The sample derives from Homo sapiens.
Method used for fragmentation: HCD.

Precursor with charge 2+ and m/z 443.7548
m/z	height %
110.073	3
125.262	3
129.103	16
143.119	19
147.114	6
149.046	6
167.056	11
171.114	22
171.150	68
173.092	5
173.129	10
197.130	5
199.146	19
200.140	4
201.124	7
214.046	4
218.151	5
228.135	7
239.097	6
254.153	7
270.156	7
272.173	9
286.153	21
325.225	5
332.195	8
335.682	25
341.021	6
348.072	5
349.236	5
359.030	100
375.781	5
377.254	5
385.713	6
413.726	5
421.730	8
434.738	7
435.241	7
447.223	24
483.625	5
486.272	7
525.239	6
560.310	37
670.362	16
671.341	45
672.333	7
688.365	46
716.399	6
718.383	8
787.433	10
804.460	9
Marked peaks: 129.103 = y1-H2O+; 147.114 = y1+; 171.150 = a2+; 199.146 = b2+; 200.140 = y2-H2O+; 201.124 = y2-NH3+; 218.151 = y2+; 228.135 = int VQ; 332.195 = y3+; 335.682 = y6-H2O++; 435.241 = prec-NH3++; 447.223 = y4+; 560.310 = y5+; 670.362 = y6-H2O+; 671.341 = y6-NH3+; 688.365 = y6+; 787.433 = y7+
Putative peptide: VVQIDNAK
Chance of being right: 99%
Explained intensity: 50%; Bonds covered: 7 of 7; Residues the ladder does not order: none